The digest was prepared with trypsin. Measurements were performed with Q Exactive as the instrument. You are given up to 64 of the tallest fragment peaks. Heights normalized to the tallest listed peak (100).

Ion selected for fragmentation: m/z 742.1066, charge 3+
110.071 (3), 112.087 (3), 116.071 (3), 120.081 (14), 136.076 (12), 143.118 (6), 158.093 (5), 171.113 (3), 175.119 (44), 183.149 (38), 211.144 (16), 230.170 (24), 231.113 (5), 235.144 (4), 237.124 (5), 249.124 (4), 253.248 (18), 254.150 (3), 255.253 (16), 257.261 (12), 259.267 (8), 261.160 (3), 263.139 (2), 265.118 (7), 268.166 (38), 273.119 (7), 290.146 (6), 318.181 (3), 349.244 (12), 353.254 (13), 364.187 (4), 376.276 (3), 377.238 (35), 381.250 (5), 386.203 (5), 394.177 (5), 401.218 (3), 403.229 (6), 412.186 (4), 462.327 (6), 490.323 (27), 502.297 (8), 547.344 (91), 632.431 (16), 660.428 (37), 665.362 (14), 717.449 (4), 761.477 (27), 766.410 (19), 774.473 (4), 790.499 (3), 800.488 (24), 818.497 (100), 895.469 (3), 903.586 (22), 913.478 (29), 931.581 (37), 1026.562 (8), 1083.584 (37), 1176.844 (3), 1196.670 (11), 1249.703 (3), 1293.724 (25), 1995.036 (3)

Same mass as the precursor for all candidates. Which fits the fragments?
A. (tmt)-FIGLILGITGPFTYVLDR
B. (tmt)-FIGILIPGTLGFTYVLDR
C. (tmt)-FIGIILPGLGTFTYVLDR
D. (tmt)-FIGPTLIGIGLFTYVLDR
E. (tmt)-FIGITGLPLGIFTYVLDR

Candidate E: (tmt)-FIGITGLPLGIFTYVLDR.

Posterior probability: 0.99
Labelled peaks:
- 112.09: imm. R-NH3
- 120.08: imm. F
- 136.08: imm. Y
- 143.12: int(IG-CO)
- 158.09: y_1-NH3+
- 171.11: int(IG)
- 175.12: y_1+
- 183.15: int(LP-CO)
- 211.14: int(LP)
- 230.17: tag ion
- 231.11: int(FT-H2O)
- 235.14: int(YV-CO)
- 237.12: int(TY-CO)
- 249.12: int(FT)
- 261.16: int(IF)
- 263.14: int(YV)
- 265.12: int(TY)
- 268.17: int(GLP)
- 273.12: y_2-NH3+
- 290.15: y_2+
- 318.18: int(GIF)
- 349.24: a_1+
- 364.19: int(TYV)
- 377.24: b_1+
- 381.25: int(GLPL)
- 386.20: y_3-NH3+
- 394.18: int(FTY-H2O)
- 403.23: y_3+
- 412.19: int(FTY)
- 462.33: a_2+
- 490.32: b_2+
- 502.30: y_4+
- 547.34: b_3+
- 632.43: a_4+
- 660.43: b_4+
- 665.36: y_5+
- 761.48: b_5+
- 766.41: y_6+
- 790.50: a_6+
- 800.49: b_6-H2O+
- 818.50: b_6+
- 895.47: y_7-H2O+
- 903.59: a_7+
- 913.48: y_7+
- 931.58: b_7+
- 1026.56: y_8+
- 1083.58: y_9+
- 1196.67: y_10+
- 1293.72: y_11+